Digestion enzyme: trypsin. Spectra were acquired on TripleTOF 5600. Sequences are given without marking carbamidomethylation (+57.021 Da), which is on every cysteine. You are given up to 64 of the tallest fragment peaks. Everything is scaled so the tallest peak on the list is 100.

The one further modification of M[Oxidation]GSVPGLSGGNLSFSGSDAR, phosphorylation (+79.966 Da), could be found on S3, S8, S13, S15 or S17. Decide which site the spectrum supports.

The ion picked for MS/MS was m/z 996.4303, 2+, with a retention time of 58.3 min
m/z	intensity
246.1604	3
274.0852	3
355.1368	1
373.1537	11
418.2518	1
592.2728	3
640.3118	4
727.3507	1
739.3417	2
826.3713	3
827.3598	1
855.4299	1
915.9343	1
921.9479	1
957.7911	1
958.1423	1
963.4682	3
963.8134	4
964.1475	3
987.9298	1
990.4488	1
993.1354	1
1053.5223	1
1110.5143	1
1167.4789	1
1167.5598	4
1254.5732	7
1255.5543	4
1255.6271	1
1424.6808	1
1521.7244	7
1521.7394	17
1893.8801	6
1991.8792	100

With the modification at S3, the peptide reads M[Oxidation]GS[Phospho]VPGLSGGNLSFSGSDAR. The fragment evidence, y13 at 1254.5732, y15 at 1424.6808 and y16 at 1521.7244, agrees with S3 but not with S8. Localization to S3 is in line with y12 at 1167.5598, y13 at 1254.5732 and y16 at 1521.7244; localization to S13 is not. What is seen for y12 at 1167.5598, y13 at 1254.5732 and y16 at 1521.7244 fits S3 and does not fit S15.

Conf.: very strong, 99%
Labelled peaks:
mz,ion
246.1604,y2
274.0852,b3-H3PO4
373.1537,b4-H3PO4
592.2728,y6
640.3118,b7-H3PO4
727.3507,b8-H3PO4
739.3417,y7
826.3713,y8
987.9298,precursor-NH3 2+
1110.5143,y11
1167.5598,y12
1254.5732,y13
1424.6808,y15
1521.7244,y16